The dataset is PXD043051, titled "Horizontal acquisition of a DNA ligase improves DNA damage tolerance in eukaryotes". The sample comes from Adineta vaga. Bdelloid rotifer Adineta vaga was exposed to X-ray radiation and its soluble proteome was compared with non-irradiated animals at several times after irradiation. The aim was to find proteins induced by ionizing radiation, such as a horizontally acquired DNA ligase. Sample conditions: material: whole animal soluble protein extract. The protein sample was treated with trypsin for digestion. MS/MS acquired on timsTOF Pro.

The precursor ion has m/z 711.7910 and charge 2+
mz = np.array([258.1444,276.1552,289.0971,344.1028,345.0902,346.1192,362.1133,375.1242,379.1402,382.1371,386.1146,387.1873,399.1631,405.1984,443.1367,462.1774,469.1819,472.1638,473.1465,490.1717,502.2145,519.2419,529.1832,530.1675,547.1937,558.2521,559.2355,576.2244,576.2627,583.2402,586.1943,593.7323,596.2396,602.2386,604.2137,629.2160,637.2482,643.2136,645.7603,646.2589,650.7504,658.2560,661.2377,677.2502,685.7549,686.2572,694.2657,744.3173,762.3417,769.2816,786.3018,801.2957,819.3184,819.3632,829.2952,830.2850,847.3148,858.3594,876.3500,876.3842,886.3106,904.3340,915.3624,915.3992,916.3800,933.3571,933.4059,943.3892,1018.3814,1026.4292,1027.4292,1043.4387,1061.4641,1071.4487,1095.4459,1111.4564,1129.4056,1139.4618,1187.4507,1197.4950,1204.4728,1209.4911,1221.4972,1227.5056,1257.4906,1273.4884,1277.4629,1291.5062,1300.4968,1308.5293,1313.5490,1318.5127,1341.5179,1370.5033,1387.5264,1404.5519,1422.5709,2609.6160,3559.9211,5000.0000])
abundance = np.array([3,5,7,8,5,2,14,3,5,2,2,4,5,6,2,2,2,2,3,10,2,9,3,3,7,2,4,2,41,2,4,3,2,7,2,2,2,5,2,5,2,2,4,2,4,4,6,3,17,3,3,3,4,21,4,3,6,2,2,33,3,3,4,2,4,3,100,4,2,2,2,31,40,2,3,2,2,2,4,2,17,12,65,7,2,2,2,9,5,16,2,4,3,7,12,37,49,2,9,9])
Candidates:
#1 NSC(+57.02)QGGGWGNEEK	99%
Elemental formula: C56H83N19O23S
Calculated mass: 1421.5630 Da
Precursor error: +3.1 ppm
Cleavages seen: 11 of 12
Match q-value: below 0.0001
Annotation: 933.4059 (y9), 1221.4972 (y11), 1422.5709 (p), 576.2627 (y5), 1061.4641 (y10), 876.3842 (y8), 819.3632 (y7), 762.3417 (y6), 1204.4728 (y11-NH3), 1308.5293 (y12), 362.1133 (b3), 490.1717 (b4), 519.2419 (y4), 1291.5062 (y12-NH3), 344.1028 (b3-H2O), 289.0971 (int. C(+57.02)Q), 547.1937 (b5), 405.1984 (y3), 847.3148 (b8), 646.2589 (y12-NH3^2+), 345.0902 (b3-NH3), 276.1552 (y2), 819.3184 (a8), 559.2355 (y5-NH3), 661.2377 (b7), 387.1873 (y3-H2O), 916.3800 (y9-NH3), 904.3340 (b9), 258.1444 (y2-H2O), 530.1675 (b5-NH3), 473.1465 (b4-NH3), 830.2850 (b8-NH3), 529.1832 (b5-H2O), 1018.3814 (b10), 502.2145 (y4-NH3), 346.1192 (int. C(+57.02)QG), 604.2137 (b6), 645.7603 (y12-H2O^2+), 915.3992 (y9-H2O), 558.2521 (y5-H2O), 1129.4056 (b11-H2O), 472.1638 (b4-H2O), 462.1774 (a4)